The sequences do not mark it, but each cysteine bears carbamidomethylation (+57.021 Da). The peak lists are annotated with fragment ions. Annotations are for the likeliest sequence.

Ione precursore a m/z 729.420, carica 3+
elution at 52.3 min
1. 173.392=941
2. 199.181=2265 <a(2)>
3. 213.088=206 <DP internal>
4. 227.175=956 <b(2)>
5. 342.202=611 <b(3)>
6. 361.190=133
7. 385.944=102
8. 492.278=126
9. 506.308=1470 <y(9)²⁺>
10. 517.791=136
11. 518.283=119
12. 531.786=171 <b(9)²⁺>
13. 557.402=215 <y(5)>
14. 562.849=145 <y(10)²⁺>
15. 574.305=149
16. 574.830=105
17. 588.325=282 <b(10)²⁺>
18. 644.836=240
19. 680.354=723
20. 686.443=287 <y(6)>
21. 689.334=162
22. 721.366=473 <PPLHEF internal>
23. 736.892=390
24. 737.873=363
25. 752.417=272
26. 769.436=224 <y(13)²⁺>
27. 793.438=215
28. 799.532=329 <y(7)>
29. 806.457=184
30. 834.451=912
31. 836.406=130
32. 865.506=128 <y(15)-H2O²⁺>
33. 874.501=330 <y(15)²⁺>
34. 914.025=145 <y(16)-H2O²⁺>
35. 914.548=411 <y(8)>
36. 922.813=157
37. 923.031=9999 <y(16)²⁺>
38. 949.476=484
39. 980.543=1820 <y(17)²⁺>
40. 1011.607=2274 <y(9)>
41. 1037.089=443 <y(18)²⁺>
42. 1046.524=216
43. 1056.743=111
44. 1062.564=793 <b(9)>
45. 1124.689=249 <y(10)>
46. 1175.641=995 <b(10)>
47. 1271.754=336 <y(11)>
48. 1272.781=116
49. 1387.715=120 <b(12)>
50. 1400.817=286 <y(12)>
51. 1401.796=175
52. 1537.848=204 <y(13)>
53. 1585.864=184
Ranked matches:
* LLDPPLHEFLPDIEALLIK (confidence 0.99)
PTMs: none; Formula: C105H168N22O28; Monoisotopic mass: 2185.2398 Da; Share of listed intensity explained: 79%; Cleavages seen: 13 of 18

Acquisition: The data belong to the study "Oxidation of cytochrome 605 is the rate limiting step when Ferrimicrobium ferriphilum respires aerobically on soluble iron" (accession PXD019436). Biological source: Ferrimicrobium acidiphilum DSM 19497. Experimental condition: run type: fraction series; strain: DSM 19497; material: cells; fraction: basic reverse phase fraction 04. Proteolytic enzyme: trypsin. For these measurements the instrument was Orbitrap Fusion and fragmentation was done by HCD.